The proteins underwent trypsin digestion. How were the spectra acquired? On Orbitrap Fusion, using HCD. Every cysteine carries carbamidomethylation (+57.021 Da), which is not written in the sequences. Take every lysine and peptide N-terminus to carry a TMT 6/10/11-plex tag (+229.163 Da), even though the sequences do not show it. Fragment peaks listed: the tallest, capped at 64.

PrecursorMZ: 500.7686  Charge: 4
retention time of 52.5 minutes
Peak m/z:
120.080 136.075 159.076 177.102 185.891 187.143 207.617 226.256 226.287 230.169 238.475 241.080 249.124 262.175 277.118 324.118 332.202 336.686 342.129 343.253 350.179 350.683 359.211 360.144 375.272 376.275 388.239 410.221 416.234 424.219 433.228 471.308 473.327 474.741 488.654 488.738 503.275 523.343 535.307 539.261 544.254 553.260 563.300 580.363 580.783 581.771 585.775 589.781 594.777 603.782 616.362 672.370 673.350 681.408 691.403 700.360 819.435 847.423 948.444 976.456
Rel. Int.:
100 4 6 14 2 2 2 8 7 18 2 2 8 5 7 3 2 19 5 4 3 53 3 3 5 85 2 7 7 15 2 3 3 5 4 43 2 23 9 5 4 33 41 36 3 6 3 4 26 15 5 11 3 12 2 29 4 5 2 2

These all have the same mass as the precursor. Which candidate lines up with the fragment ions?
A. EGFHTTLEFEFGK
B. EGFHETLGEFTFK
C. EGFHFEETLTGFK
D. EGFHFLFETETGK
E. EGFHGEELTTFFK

Answer: C

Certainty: 99%
Assigned peaks: imm F at 120.080; y1 at 376.275; b4^2+ at 350.683; b6^2+ at 488.738; b3 at 563.300; y3 at 580.363; b7^2+ at 553.260; b4 at 700.360; b8-H2O^2+ at 594.777; y2 at 523.343; intact tag at 230.169; b5^2+ at 424.219; b8^2+ at 603.782; y4 at 681.408; a3 at 535.307; int. FE-CO at 249.124; b2 at 416.234; int. FE at 277.118; int. TG at 159.076; b5 at 847.423; y2^2+ at 262.175; b7-H2O^2+ at 544.254; a5 at 819.435; b1 at 359.211; y4-H2O^2+ at 332.202; a2 at 388.239